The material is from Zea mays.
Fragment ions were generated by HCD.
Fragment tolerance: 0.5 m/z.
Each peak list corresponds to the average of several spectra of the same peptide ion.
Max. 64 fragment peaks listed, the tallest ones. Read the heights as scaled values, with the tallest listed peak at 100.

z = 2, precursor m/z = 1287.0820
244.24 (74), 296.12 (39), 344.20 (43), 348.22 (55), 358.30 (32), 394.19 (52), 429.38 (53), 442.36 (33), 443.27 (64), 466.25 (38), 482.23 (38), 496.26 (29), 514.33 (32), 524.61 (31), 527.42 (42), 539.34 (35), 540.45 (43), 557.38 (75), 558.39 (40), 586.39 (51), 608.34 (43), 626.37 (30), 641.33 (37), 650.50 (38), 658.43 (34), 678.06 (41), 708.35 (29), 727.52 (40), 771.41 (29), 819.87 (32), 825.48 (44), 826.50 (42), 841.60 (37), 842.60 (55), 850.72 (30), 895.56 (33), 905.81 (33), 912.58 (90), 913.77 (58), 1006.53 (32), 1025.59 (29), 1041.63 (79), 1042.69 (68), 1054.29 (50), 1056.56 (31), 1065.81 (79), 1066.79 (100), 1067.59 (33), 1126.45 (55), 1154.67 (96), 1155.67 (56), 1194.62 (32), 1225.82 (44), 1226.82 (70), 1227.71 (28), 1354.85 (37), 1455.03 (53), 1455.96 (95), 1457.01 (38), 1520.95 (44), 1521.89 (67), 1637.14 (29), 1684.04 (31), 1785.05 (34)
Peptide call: TMDMM(+15.99)YTDITQALEAN(+0.98)GIQANPK (prob. 70%) / TMDMM(+15.99)YTDITQ(+0.98)ALEANGIQANPK (prob. 15%) / TMDM(+15.99)MYTDITQ(+0.98)ALEANGIQANPK (prob. 15%)
Marked peaks for the first candidate:
244.24	y2+
348.22	b3+
358.30	y3+
429.38	y4+
539.34	y5-H2O+
557.38	y5+
608.34	b5-H2O+
626.37	b5+
678.06	y13++
727.52	y7+
771.41	b6-H2O+
842.60	y8+
895.56	y9-H2O+
1025.59	y10-NH3+
1226.82	y12+
1227.71	y12+ M+1
1354.85	y13+
1455.96	y14+
1457.01	y14+ M+1
1684.04	y16+
1785.05	y17+